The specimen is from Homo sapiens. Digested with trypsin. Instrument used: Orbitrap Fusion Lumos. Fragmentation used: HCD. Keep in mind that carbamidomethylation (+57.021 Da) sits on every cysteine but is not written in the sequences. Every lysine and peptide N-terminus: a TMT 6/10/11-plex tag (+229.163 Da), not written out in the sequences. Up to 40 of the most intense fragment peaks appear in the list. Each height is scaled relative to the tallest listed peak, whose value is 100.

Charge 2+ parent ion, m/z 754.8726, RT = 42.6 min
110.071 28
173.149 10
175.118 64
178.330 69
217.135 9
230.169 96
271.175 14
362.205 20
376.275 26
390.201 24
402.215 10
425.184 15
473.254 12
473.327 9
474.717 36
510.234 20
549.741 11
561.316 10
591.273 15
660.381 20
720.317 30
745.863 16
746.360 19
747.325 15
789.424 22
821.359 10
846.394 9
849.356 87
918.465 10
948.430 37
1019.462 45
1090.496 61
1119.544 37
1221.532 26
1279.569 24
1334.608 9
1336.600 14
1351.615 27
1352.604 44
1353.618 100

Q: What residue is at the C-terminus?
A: Arginine (R).

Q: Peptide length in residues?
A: It has 11 residues.

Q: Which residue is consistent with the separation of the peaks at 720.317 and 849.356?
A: That is a gap of 129.039, so it matches glutamate (E) (residue mass 129.043).

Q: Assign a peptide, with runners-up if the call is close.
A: CSNEEVAAMIR [high]

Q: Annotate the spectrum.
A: 175.12 [y1] | 561.32 [y5] | 660.38 [y6] | 789.42 [y7] | 918.47 [y8] | 1119.54 [y10] | 390.20 [b1] | 591.27 [b3] | 720.32 [b4] | 849.36 [b5] | 948.43 [b6] | 1019.46 [b7] | 1090.50 [b8] | 1221.53 [b9] | 1334.61 [b10] | 271.18 [y2-NH3] | 402.22 [y3-NH3] | 473.25 [y4-NH3] | 362.21 [a1] | 821.36 [a5] | 745.86 [precursor-H2O^2] | 746.36 [precursor-NH3^2] | 230.17 [cleaved tag]

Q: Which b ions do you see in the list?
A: b1, b3, b4, b5, b6, b7, b8, b9 and b10.

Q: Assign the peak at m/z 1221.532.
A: Ion: b9. m/z: 1221.532. Corresponds to the first 9 residues (CSNEEVAAM), charge 1+.

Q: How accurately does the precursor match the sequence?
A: theoretical_mz=754.8736; error=-1.3 ppm.